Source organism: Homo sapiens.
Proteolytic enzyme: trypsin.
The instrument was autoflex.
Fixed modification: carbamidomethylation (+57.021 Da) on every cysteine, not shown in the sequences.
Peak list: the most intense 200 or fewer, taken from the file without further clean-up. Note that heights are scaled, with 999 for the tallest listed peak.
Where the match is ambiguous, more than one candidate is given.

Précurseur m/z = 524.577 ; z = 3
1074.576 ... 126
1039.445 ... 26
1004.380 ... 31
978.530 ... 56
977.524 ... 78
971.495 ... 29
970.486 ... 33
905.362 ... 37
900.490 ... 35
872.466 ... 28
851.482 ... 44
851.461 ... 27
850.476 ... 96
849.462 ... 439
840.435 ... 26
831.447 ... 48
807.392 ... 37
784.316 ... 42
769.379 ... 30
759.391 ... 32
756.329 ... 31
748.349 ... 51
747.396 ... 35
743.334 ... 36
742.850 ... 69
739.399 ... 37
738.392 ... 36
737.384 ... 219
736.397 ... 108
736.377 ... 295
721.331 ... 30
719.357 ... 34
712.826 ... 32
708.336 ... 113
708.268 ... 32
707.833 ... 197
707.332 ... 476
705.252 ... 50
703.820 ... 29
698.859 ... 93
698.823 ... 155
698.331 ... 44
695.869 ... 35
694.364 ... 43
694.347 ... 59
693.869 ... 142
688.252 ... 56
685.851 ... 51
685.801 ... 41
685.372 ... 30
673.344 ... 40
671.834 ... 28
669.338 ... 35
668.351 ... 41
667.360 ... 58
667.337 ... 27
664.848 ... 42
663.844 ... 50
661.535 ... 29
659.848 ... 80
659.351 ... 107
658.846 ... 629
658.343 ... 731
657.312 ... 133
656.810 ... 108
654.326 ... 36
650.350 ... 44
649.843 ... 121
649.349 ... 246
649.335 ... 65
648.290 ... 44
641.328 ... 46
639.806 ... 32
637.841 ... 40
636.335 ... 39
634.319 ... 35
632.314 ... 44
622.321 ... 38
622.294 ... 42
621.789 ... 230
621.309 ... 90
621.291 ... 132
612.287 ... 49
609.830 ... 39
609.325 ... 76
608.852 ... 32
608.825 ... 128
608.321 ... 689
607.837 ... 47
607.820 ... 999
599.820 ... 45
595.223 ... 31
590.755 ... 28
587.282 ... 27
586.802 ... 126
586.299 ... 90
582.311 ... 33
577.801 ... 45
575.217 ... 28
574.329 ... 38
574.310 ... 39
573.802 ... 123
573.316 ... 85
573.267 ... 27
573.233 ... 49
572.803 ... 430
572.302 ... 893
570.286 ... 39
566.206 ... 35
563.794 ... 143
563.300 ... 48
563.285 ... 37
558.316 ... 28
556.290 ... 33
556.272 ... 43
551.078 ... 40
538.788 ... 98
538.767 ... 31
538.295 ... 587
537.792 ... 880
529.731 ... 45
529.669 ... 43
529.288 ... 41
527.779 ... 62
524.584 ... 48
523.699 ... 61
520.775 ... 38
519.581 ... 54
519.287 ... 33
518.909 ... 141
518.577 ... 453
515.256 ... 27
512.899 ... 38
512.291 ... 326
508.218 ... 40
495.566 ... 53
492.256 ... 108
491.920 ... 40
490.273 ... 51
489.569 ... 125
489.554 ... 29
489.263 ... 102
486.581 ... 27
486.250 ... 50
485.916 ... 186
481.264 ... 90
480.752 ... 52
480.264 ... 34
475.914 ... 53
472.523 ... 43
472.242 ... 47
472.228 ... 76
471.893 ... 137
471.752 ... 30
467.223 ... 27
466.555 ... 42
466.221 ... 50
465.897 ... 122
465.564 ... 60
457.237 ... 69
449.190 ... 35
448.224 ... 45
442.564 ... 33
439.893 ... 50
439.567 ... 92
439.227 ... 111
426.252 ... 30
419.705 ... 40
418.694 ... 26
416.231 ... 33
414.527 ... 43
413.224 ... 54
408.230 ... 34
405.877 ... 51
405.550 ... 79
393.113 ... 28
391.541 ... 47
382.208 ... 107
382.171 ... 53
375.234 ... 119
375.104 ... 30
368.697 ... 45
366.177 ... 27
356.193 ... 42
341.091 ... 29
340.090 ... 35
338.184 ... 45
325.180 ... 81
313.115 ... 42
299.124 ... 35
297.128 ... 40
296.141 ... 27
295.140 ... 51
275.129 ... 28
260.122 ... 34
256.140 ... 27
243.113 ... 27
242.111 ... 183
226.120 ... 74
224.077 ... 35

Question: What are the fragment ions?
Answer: 375.23 = y3; 512.29 = y4; 649.35 = y5; 325.18 = y5++; 736.38 = y6; 368.70 = y6++; 849.46 = y7; 977.52 = y8; 489.26 = y8++; 1074.58 = y9; 537.79 = y9++; 621.29 = y10++; 656.81 = y11++; 707.33 = y12++; 471.89 = y12+++; 742.85 = y13++; 260.12 = b3; 719.36 = y6-NH3; 831.45 = y7-H2O; 416.23 = y7-H2O++; 480.26 = y8-H2O++; 480.75 = y8-NH3++; 572.30 = y10-H3PO4++; 612.29 = y10-H2O++; 607.82 = y11-H3PO4++; 648.29 = y11-NH3++; 658.34 = y12-H3PO4++; 698.33 = y12-H2O++; 698.82 = y12-NH3++; 693.87 = y13-H3PO4++; 242.11 = b3-H2O; 705.25 = b7-H2O; 491.92 = prec-H3PO4+++; 518.58 = prec-H2O+++; 524.58 = prec+++; 338.18 = int LSH; 340.09 = int TAS[Phospho]; 375.10 = int S[Phospho]PQ-H2O; 393.11 = int S[Phospho]PQ; 449.19 = int SHHS; 243.11 = b3-H2O iso1; 472.23 = y12+++ iso1; 518.91 = prec-H2O+++ iso1; 538.30 = y9++ iso1; 572.80 = y10-H3PO4++ iso1; 608.32 = y11-H3PO4++ iso1; 608.83 = y11-H3PO4++ iso2; 609.33 = y11-H3PO4++ iso3; 650.35 = y5 iso1; 657.31 = y11++ iso1; 658.85 = y12-H3PO4++ iso1; 659.35 = y12-H3PO4++ iso2; 659.85 = y12-H3PO4++ iso3; 707.83 = y12++ iso1; 708.34 = y12++ iso2; 737.38 = y6 iso1; 738.39 = y6 iso2; 978.53 = y8 iso1

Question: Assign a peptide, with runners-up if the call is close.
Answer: SATAS[Phospho]PQLSHHSLR
Certainty: 99%
Next best: none